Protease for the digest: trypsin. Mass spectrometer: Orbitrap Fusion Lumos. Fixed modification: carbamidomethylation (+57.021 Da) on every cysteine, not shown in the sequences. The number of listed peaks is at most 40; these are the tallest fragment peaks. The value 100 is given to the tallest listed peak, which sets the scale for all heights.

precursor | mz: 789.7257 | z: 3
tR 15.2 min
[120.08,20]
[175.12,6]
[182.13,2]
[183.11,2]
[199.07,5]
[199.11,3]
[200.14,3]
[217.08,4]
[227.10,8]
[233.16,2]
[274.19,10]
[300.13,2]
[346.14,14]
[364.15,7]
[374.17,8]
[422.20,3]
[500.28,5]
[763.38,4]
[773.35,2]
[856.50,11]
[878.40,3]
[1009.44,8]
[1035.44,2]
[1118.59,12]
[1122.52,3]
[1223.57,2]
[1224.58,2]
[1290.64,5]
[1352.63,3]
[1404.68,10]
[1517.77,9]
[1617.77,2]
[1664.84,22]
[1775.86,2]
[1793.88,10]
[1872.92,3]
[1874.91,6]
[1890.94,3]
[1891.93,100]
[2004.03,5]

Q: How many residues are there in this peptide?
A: 20 residues in total.

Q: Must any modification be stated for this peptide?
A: No modification to report.

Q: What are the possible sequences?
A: ESFLPEFINGDFDSIRPEVR
P(correct): 99%

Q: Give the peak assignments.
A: 1664.84: y14 | 120.08: imm. F | 346.14: b3-H2O | 1118.59: y9 | 856.50: y7 | 1404.68: y12 | 1793.88: y15 | 274.19: y2 | 1517.77: y13 | 374.17: internal-PEF | 227.10: internal-PE | 364.15: b3 | 175.12: y1 | 2004.03: y17 | 199.07: b2-H2O | 500.28: y4 | 1290.64: y11 | 217.08: b2 | 199.11: internal-PE-CO | 1872.92: y16-H2O | 1890.94: y16 | 1775.86: y15-H2O

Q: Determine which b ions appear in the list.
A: b2 and b3.

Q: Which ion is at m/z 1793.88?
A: The ion y15 accounts for m/z 1793.88: the last 15 residues (EFINGDFDSIRPEVR), charge 1+.